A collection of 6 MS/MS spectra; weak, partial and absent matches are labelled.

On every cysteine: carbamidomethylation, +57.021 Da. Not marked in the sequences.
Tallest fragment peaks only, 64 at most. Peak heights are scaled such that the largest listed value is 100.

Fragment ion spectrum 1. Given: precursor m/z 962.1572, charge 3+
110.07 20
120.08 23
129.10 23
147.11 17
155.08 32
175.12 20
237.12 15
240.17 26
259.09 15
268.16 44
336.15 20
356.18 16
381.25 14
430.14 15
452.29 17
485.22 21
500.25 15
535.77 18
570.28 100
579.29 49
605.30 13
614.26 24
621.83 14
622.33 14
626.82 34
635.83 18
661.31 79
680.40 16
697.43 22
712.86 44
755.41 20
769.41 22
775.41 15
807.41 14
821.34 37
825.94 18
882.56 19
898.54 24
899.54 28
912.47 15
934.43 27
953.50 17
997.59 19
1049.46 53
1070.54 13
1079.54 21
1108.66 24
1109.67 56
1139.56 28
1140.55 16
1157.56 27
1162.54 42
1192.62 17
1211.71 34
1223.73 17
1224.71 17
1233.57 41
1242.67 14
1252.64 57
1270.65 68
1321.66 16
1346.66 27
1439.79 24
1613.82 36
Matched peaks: y1 +K at 147.11, y9 at 1079.54, y10 +I at 1192.62, y11 +E at 1321.66, b21(2+) at 1252.64, y1-H2O at 129.10
What it could be:
#1 S[Phospho]EITDLRRTIQGLEIELQSQLSM[Oxidation]K (prob. 0.75)
Measured neutral mass: 2883.450 Da

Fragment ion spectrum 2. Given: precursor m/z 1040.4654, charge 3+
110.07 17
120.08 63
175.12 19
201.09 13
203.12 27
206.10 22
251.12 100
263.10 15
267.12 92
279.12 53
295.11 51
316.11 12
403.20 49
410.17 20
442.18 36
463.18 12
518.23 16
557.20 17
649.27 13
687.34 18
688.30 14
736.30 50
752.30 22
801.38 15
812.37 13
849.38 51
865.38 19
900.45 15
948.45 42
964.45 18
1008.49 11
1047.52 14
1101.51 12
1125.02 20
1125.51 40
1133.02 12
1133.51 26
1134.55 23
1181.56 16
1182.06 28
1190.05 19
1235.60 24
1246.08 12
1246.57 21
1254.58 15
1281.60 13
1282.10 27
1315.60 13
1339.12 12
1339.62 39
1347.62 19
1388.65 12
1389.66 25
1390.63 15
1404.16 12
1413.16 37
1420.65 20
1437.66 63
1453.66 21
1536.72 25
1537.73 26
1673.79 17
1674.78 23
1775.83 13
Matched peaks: y1 +R at 175.12, y3 +NN at 403.20, y4 +D at 518.23, y5 +M at 649.27, y6 +S at 736.30, y7 +L at 849.38, y8 +V at 948.45, y9 +V at 1047.52, y10 +S at 1134.55, y11 +T at 1235.60, y13 +SD at 1437.66, y14 +V at 1536.72, y15 +H at 1673.79, y20(2+) at 1125.02, y21(2+) +L at 1181.56, y22(2+) +E at 1246.08, y23(2+) +A at 1281.60, y24(2+) +D at 1339.12, b2 +M[Oxidation]F at 295.11, b3 +F at 442.18, b4 +D at 557.20, a2 at 267.12, int AE at 201.09, int FD at 263.10, int DAE at 316.11, int FFD at 410.17, int FDAE at 463.18, immonium H at 110.07, immonium F at 120.08, y21(2+) M+1 at 1182.06, y22(2+) M+1 at 1246.57, y23(2+) M+1 at 1282.10, y24(2+) M+1 at 1339.62, y14 M+1 at 1537.73, y15 M+1 at 1674.78
What it could be:
#1 M[Oxidation]FFDAELSQMQTHVSDTSVVLSMDNNR selected as M+1 (prob. 0.55)
#2 M[Oxidation]FFDAELSQ[Deamidated]MQTHVSDTSVVLSMDNNR (prob. 0.15)
#3 M[Oxidation]FFDAELSQMQ[Deamidated]THVSDTSVVLSMDNNR (prob. 0.15)
Protein match: Keratin, type II cytoskeletal 5 (KRT5, P13647)
Measured neutral mass: 3118.374 Da (M+1 peak)

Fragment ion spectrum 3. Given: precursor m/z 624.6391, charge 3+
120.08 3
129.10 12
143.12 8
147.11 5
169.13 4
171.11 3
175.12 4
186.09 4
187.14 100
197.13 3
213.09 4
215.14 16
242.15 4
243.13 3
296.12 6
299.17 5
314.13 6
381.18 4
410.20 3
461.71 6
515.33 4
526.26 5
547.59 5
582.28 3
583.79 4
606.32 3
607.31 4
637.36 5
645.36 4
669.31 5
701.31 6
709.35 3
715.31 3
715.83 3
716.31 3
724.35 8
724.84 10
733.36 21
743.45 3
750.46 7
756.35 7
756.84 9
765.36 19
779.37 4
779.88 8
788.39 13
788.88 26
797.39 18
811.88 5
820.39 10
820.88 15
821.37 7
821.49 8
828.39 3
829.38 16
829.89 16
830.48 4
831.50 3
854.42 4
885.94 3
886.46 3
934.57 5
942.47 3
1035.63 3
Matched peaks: y1 +K at 147.11, y3 +SM[Oxidation] at 381.18, y6 +SQL at 709.35, y13(2+) at 765.36, y15(2+) +LQ at 885.94, b2 +TL at 215.14, y1-H2O at 129.10, y6-CH4SO at 645.36, y7-NH3 at 820.39, y7-H2O(2+) at 410.20, y13-CH4SO(2+) at 733.36, y13-H2O(2+) at 756.35, y13-NH3(2+) at 756.84, y14-NH3(2+) at 820.88, b2-H2O at 197.13, a2 at 187.14, int LQG at 299.17
What it could be:
#1 TLQGLEIELQSQLSM[Oxidation]K with a calcium ion in place of two protons (+37.947 Da); the site is not settled (prob. 0.20)
#2 TIQGLEIELQSQLSM[Oxidation]K plus a calcium ion in place of two protons (+37.947 Da), site not determined (prob. 0.20)
Measured neutral mass: 1870.895 Da

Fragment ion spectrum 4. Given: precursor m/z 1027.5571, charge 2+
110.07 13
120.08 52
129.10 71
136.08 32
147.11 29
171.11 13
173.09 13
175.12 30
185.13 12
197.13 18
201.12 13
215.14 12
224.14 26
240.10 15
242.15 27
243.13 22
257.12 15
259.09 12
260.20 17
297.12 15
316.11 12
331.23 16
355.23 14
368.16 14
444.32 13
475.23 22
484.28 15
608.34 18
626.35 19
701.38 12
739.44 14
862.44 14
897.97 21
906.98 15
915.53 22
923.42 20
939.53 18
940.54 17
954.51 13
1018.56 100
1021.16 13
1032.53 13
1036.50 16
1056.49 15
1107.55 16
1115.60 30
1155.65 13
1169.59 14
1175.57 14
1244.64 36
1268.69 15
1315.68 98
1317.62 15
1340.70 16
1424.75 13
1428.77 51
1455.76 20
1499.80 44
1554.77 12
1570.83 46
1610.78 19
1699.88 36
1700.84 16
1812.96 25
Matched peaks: y1 +K at 147.11, y2 +L at 260.20, y3 +A at 331.23, y4 +L at 444.32, y8 at 915.53, y10 +AE at 1115.60, y11 +E at 1244.64, y12 +A at 1315.68, y13 +I at 1428.77, y14 +A at 1499.80, y15 +A at 1570.83, y16 +E at 1699.88, y17 +L at 1812.96, y17(2+) at 906.98, b2 +[Acetyl]-AK at 242.15, b3 +L at 355.23, b4 +E at 484.28, b6 +AA at 626.35, b7 +I at 739.44, b9 +AE at 939.53, b13 at 1424.75, b15 +GE at 1610.78, b16(2+) +L at 862.44, b17(2+) +A at 897.97, b18(2+) +L at 954.51, y1-H2O at 129.10, b2-H2O at 224.14, b6-H2O at 608.34, p-H2O(2+) at 1018.56, int AI at 185.13, int LE-CO at 215.14, int LE at 243.13, int EE at 259.09
What it could be:
#1 [Acetyl]-AKLEAAIAEAEERGELALK (prob. 0.85)
Modifications: acetylation on the N-terminus
Explained intensity: 64%
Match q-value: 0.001
Protein match: Keratin, type II cytoskeletal 7 (KRT7, P08729)
Measured neutral mass: 2053.100 Da

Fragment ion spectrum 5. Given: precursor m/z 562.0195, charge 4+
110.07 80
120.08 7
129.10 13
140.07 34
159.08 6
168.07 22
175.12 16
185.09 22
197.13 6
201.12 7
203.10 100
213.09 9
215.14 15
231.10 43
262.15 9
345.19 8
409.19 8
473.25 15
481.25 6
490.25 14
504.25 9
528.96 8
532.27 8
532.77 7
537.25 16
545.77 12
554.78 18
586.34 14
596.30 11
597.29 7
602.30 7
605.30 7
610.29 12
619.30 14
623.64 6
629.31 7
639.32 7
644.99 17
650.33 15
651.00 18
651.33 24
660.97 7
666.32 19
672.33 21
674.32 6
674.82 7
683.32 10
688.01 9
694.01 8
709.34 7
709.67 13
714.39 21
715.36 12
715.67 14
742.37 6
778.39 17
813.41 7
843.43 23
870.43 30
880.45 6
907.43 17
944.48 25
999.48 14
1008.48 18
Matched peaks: y1 +R at 175.12, y2 +S at 262.15, y3 +M[Oxidation] at 409.19, y4 +Q at 537.25, y5 +L at 650.33, y6 +Q at 778.39, y7 +E at 907.43, y8 +T at 1008.48, y16(3+) at 629.31, y17(3+) +E at 672.33, b2 +TE at 231.10, b11(2+) at 619.30, y3-CH4SO at 345.19, y4-CH4SO at 473.25, y5-CH4SO at 586.34, y6-CH4SO at 714.39, y7-CH4SO at 843.43, y8-CH4SO at 944.48, y17-NH3(2+) at 999.48, b2-H2O at 213.09, b11-H2O(2+) at 610.29, a2 at 203.10, immonium H at 110.07
What it could be:
#1 TEELN[Deamidated]REVAGHTEQLQM[Oxidation]SR (prob. 0.85)
Modifications: deamidation on N5 and oxidation on M17
Explained intensity: 52%
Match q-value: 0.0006
Protein match: Keratin, type I cytoskeletal 19 (KRT19, P08727)
Measured neutral mass: 2244.049 Da

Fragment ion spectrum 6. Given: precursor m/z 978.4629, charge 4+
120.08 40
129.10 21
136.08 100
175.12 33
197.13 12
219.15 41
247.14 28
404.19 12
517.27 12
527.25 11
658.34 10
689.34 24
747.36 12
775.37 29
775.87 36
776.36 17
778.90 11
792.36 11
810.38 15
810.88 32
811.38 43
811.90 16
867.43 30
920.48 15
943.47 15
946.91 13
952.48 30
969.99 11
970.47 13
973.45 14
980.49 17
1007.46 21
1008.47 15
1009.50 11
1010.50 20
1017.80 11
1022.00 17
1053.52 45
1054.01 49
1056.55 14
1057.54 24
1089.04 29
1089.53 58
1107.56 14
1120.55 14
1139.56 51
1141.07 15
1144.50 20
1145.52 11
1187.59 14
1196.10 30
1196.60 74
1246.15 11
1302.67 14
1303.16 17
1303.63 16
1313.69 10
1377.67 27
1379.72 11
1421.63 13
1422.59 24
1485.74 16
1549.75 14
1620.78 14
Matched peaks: y1 +R at 175.12, y3 +ND at 404.19, y4 +L at 517.27, y8 at 1007.46, y9 +L at 1120.55, y11 +EK at 1377.67, y11(2+) at 689.34, y13 +GN[Deamidated] at 1549.75, y13(2+) at 775.37, y14 +A at 1620.78, y14(2+) at 810.88, y15(2+) +L at 867.43, y17(2+) +GL at 952.48, y19(2+) +SD at 1053.52, y20(2+) +A at 1089.04, y21(2+) +T at 1139.56, y22(2+) +L at 1196.10, y25(2+) +GGV at 1302.67, b2 +FV at 247.14, b9 at 810.38, b13 at 1144.50, y9-CH4SO at 1056.55, y11-CH4SO at 1313.69, y13-CH4SO at 1485.74, y17-CH4SO(2+) at 920.48, y17-H2O(2+) at 943.47, y21-CH4SO(2+) at 1107.56, y22-NH3(2+) at 1187.59, b9-H2O at 792.36, a2 at 219.15, immonium F at 120.08, immonium Y at 136.08, y13(2+) M+1 at 775.87, y14(2+) M+1 at 811.38, y22(2+) M+1 at 1196.60
What it could be:
#1 FVSSSSSGAYGGGYGGVLTASDGLLAGN[Deamidated]EKLTM[Oxidation]QNLNDR (prob. 0.90)
Modifications: deamidation on N28 and oxidation on M33
Explained intensity: 66%
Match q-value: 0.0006
Protein match: Keratin, type I cytoskeletal 19 (KRT19, P08727)
Measured neutral mass: 3909.822 Da

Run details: The biological material was derived from Homo sapiens. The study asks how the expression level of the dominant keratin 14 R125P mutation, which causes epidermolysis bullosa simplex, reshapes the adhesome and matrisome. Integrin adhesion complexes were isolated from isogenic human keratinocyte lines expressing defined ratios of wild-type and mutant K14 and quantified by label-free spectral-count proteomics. Sample details: material: integrin adhesion complexes from keratinocytes; time: 72 h culture; extract: DTBP-crosslinked integrin adhesion complex isolation, in-gel trypsin digestion. Digestion of the proteins employed trypsin. Instrument for these spectra: Q Exactive HF.